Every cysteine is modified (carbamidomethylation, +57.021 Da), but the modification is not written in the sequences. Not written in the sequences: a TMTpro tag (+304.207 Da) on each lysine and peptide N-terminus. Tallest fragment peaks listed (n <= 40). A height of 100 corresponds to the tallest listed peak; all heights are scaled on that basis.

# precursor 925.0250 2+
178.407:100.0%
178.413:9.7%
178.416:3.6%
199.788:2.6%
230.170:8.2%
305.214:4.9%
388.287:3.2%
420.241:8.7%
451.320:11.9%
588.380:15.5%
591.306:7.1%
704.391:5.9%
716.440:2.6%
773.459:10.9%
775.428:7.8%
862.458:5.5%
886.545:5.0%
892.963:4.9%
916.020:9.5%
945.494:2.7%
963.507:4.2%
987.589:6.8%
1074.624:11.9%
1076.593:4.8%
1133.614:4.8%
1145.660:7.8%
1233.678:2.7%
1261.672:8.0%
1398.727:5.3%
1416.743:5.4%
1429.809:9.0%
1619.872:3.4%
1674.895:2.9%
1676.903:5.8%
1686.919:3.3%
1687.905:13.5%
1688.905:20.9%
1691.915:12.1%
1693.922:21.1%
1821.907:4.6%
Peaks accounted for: {"305.214": "cleaved tag", "420.241": "b1", "451.320": "y1", "588.380": "y2", "591.306": "b3", "704.391": "b4", "716.440": "y3", "773.459": "y4", "775.428": "b5", "862.458": "b6", "886.545": "y5", "916.020": "precursor-H2O^2+", "945.494": "b7-H2O", "963.507": "b7", "987.589": "y6", "1074.624": "y7", "1076.593": "b8", "1133.614": "b9", "1145.660": "y8", "1233.678": "a10", "1261.672": "b10", "1398.727": "b11", "1429.809": "y11"}
Suggested sequence: DGNLASTLGQHK
Certainty: 99%
Calculated mass: 1848.0351 Da | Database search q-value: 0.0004 | Precursor neutral mass: 1848.035 Da | Order taken from the database: G2-N3

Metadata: Sample species: Homo sapiens. The sample: strain: HCT116; material: cell lysate; extract: soluble fraction after 48-58 °C heat gradient; multiplexed treatments: water control, O-acetyl-ADP-ribose, ADP-ribose, nicotinamide, NAD, AMP (1 mM each). Proteolytic enzyme: trypsin. Setup: Orbitrap Fusion Lumos, HCD.